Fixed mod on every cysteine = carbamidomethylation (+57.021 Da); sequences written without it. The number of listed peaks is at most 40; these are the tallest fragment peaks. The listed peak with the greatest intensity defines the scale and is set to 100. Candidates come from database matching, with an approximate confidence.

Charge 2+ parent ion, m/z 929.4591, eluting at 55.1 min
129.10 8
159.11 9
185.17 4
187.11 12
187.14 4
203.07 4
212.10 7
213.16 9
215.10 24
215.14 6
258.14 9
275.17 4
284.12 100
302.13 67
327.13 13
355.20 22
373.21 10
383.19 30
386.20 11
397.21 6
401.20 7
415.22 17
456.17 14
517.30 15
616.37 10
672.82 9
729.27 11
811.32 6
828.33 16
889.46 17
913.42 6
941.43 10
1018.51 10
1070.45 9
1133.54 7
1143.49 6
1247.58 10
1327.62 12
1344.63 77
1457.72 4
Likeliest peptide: VDSVLPNDEGSEVLEQK - 0.99
Mods: none | Calculated mass: 1856.9004 Da | Intensity explained: 81% | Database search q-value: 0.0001
Marked peaks: 129.10 [y1-H2O], 185.17 [int. VL-CO], 187.11 [a2], 203.07 [int. DS], 212.10 [int. PN], 213.16 [int. VL], 215.10 [b2], 258.14 [y2-NH3], 275.17 [y2], 284.12 [b3-H2O], 302.13 [b3], 327.13 [int. PND], 373.21 [a4], 383.19 [b4-H2O], 386.20 [y3-H2O], 401.20 [b4], 415.22 [int. DSVL], 456.17 [int. PNDE], 517.30 [y4], 616.37 [y5], 672.82 [y12 2+], 889.46 [y8], 1018.51 [y9], 1133.54 [y10], 1247.58 [y11], 1344.63 [y12], 1457.72 [y13]

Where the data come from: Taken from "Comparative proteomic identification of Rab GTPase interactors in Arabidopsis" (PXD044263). Organism: Arabidopsis thaliana. Sample details: strain: Col-0; material: roots; treatment: naphthyl acetic acid; dose: 5 µM; time: 3 days after treatment (17 days growth); medium: 0.3x Murashige and Skoog, 1% sucrose, liquid; extract: anti-GFP co-immunoprecipitation of crosslinked microsomes. For digestion, trypsin was used. The peptides were measured on Q Exactive.